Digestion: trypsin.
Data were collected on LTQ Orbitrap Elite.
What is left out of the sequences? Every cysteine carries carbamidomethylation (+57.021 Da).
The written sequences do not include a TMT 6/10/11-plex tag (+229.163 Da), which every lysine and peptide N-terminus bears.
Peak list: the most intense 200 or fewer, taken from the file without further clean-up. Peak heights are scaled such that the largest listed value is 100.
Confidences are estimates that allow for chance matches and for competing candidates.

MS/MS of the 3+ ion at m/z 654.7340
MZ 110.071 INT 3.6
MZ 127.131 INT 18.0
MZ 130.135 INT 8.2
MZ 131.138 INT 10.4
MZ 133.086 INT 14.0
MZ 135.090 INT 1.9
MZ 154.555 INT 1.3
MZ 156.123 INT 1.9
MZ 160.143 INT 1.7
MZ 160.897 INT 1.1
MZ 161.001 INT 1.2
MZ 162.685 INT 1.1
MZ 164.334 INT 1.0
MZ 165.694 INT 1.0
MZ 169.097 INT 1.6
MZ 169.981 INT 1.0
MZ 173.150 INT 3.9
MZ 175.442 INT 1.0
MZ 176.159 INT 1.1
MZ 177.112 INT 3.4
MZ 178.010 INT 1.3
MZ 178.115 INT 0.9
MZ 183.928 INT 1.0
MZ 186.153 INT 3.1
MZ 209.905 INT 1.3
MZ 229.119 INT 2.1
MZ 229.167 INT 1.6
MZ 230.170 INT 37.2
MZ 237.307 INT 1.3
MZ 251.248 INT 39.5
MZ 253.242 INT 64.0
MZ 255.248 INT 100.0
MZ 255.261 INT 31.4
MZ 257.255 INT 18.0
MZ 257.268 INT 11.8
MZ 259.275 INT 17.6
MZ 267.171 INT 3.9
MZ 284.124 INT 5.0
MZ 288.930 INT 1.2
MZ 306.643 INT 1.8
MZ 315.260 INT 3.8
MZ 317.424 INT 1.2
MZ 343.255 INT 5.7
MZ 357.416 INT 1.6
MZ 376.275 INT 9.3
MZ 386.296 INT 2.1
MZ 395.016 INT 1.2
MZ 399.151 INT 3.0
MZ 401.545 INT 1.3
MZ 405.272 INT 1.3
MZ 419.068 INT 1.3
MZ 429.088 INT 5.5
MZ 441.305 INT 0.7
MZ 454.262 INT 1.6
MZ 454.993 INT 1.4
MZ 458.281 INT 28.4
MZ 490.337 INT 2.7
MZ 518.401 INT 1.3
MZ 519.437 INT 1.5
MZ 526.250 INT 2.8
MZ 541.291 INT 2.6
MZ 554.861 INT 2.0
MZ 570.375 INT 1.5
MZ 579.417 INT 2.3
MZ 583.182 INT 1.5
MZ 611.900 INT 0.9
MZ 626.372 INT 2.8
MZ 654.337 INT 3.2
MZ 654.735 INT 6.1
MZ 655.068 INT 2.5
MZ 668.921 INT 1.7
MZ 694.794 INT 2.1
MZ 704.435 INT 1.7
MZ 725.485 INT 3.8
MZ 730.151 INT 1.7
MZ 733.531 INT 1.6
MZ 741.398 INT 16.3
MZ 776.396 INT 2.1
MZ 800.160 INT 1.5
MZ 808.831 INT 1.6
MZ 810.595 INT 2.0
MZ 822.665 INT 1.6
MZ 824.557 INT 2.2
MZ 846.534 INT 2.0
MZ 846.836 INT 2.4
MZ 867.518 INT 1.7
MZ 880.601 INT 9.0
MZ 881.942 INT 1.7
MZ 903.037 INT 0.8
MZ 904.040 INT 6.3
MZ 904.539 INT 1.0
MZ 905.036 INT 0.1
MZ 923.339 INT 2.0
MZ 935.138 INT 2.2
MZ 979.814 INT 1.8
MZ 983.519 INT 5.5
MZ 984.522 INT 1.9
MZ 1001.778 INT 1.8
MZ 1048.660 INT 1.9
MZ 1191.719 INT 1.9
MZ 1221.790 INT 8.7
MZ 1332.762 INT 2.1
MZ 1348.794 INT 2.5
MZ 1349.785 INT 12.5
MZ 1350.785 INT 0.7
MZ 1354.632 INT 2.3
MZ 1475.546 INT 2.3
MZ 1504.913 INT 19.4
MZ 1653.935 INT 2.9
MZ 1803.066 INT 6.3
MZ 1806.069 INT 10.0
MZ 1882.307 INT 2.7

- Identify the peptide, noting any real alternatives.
  LDPADLEVFKK
Estimated confidence: near certain

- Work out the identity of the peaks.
  reporter ion at 127.131; reporter ion at 130.135; reporter ion at 131.138; cleaved tag at 230.170; a1 at 315.260; b1 at 343.255; y1 at 376.275; b2 at 458.281; y4²⁺ at 490.337; y5²⁺ at 554.861; b4 at 626.372; precursor³⁺ at 654.735; precursor³⁺ M+1 at 655.068; y7²⁺ at 668.921; y8²⁺ at 704.435; y2 at 733.531; b5 at 741.398; y3 at 880.601; b7 at 983.519; b7 M+1 at 984.522; y6 at 1221.790; y9 at 1504.913